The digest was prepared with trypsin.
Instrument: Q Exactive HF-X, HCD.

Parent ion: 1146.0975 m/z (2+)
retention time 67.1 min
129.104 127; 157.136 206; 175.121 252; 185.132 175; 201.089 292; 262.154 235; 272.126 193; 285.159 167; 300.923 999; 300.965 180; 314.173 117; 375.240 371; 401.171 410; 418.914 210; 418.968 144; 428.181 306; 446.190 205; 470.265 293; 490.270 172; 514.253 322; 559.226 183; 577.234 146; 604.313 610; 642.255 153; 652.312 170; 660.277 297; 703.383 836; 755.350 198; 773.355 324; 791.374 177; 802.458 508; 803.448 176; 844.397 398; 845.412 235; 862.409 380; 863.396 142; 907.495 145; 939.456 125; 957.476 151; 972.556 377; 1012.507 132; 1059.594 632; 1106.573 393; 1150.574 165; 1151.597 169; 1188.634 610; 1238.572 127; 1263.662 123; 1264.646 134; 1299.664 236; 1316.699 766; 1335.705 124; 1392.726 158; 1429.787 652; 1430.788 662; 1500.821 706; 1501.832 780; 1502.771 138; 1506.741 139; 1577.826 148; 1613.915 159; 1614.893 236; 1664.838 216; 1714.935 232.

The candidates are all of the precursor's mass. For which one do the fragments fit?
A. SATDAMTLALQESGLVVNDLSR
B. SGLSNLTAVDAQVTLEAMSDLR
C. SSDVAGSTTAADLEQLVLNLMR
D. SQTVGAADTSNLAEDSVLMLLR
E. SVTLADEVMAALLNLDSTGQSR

A. Number of matched b and y ions: 17 for A, 2 for B, 1 for C, 1 for D and 2 for E.

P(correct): 0.99
Labelled peaks: 703.383 = y6, 1501.832 = y14 iso1, 1316.699 = y12, 1500.821 = y14, 1430.788 = y13 iso1, 1429.787 = y13, 1059.594 = y10, 604.313 = y5, 1188.634 = y11, 802.458 = y7, 844.397 = b9-H2O, 862.409 = b9, 972.556 = y9, 375.240 = y3, 773.355 = b8-H2O, 428.181 = b5-H2O, 660.277 = b7-H2O, 175.121 = y1, 1299.664 = y12-NH3, 262.154 = y2, 157.136 = internal LA-CO, 446.190 = b5, 559.226 = b6-H2O, 791.374 = b8, 185.132 = internal LA, 490.270 = y4, 1613.915 = y15, 957.476 = b10-H2O, 577.234 = b6